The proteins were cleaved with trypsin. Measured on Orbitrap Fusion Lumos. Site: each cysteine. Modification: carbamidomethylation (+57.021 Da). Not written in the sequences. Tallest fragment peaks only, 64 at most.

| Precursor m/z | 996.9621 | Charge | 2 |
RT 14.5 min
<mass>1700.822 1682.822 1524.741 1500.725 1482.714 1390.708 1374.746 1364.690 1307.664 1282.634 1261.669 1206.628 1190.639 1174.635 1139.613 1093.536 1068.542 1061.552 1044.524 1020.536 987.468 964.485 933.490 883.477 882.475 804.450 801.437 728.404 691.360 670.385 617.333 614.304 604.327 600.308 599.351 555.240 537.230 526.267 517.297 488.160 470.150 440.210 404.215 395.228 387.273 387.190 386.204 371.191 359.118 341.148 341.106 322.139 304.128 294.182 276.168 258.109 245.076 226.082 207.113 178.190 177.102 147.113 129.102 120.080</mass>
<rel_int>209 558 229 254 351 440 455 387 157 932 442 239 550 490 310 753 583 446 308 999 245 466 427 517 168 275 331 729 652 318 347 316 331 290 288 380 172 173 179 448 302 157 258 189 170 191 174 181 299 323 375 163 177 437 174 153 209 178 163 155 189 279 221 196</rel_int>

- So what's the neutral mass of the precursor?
  With 1.00728 as the proton mass, (m/z − 1.00728) × 2 = 1991.910 Da.

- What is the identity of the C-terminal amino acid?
  It is arginine (R).

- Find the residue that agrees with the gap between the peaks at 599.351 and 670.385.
  Subtraction gives 71.034, which matches the residue mass of alanine (A) (71.037).

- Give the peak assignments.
  387.273 -> y(3)+, 599.351 -> y(5)+, 670.385 -> y(6)+, 801.437 -> y(7)+, 964.485 -> y(8)+, 1093.536 -> y(9)+, 1206.628 -> y(10)+, 1307.664 -> y(11)+, 1364.690 -> y(12)+, 1524.741 -> y(13)+, 322.139 -> b(3)+, 304.128 -> b(3)-H2O+, 207.113 -> a(2)+, 120.080 -> immonium F

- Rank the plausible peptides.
  #1 AYSFCGTIEYMAPDIVR, 0.99
Probable second peptide in the scan: ENDEIEAGIHGLVSMTFK (2+, m/z 995.48): 147.113 -> y(1)+, 294.182 -> y(2)+, 359.118 -> b(3)+, 395.228 -> y(3)+, 488.160 -> b(4)+, 526.267 -> y(4)+, 882.475 -> y(8)+